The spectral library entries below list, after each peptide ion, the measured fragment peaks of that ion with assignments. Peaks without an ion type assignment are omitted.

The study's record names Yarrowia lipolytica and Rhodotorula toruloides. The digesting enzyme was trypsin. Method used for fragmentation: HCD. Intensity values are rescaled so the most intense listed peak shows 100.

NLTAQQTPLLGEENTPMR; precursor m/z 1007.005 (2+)
200.139 8 a2
228.134 13 b2
257.124 3 int(QQ)
301.150 3 int(TAQ)
311.171 8 b3-H2O
329.182 7 b3
358.172 3 int(QQT)
382.208 11 b4-H2O
400.219 2 b4
403.212 13 y3
429.209 4 int(TAQQ)
504.259 3 y4
528.277 6 b5
618.306 4 y5
628.820 3 y11++
639.315 3 b6-NH3
656.337 6 b6
739.373 5 b7-H2O
740.362 6 b7-NH3
747.346 5 y6
757.384 11 b7
798.397 4 y14-H2O++
876.391 4 y7
933.409 34 y8
998.001 5 parent-H2O++
1046.493 13 y9
1159.577 3 y10
1256.628 100 y11
1357.675 35 y12
1467.729 3 y13-H2O
1468.707 5 y13-NH3
1485.733 18 y13
1596.769 4 y14-NH3
1613.791 9 y14
1684.825 7 y15
P(correct): 99%

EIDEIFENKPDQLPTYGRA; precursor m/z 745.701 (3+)
136.075 4 immonium Y
215.139 38 a2
225.123 6 b2-H2O
245.077 27 int(DE)
277.118 4 int(FE)
332.674 19 y6++
340.150 17 b3-H2O
358.161 10 b3
391.162 4 int(FEN)
466.242 4 y4
469.194 17 b4-H2O
487.205 16 b4
567.289 7 y5
623.332 7 y11++
664.343 80 y6
680.356 15 y12++
735.871 10 y13-H2O++
777.425 7 y7
809.899 4 y14-NH3++
818.411 100 y14++
874.954 30 y15++
905.487 10 y8
939.474 16 y16++
988.479 5 y17-NH3++
996.987 61 y17++
1117.565 56 y10
P(correct): 99%

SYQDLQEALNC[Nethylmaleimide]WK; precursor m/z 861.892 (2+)
136.074 16 immonium Y
223.106 100 a2
251.102 25 b2
333.192 21 y2
494.191 38 b4
561.249 32 y3
675.288 34 y4
727.840 26 y11-H2O++
788.376 40 y5
859.415 71 y6
988.457 88 y7
1099.480 38 y8-NH3
1116.508 83 y8
1229.604 54 y9
1344.624 74 y10
1455.641 31 y11-NH3
P(correct): 99%